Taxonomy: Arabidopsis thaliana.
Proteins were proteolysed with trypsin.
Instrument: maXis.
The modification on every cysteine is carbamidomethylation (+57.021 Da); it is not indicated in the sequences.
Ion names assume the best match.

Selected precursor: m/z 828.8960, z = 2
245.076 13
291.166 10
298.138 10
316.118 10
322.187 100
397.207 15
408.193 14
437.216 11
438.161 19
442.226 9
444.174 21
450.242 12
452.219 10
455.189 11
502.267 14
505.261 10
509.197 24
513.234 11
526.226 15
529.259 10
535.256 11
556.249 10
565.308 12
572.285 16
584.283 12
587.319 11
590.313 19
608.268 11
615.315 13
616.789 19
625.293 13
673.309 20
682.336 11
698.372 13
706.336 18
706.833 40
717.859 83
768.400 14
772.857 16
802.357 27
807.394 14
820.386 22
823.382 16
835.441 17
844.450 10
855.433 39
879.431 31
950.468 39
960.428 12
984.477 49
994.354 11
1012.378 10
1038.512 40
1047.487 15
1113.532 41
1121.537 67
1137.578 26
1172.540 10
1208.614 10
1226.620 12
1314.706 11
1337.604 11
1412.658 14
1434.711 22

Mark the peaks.
322.187,y2
408.193,b3
437.216,y3
584.283,y4
616.789,y10-NH3²⁺
625.293,y10²⁺
673.309,b5
706.833,y11²⁺
768.400,y6
802.357,b6
820.386,precursor-NH3²⁺
855.433,y7
960.428,b8
984.477,y8
1121.537,y9
1412.658,y11

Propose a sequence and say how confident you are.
{"LMYQHESALFDFR": "99%"}

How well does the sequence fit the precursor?
From the calculated m/z, 828.8956, an error of +0.5 ppm follows.

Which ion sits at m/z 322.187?
m/z 322.187 corresponds to y2, i.e. the last 2 residues (FR), charge 1+.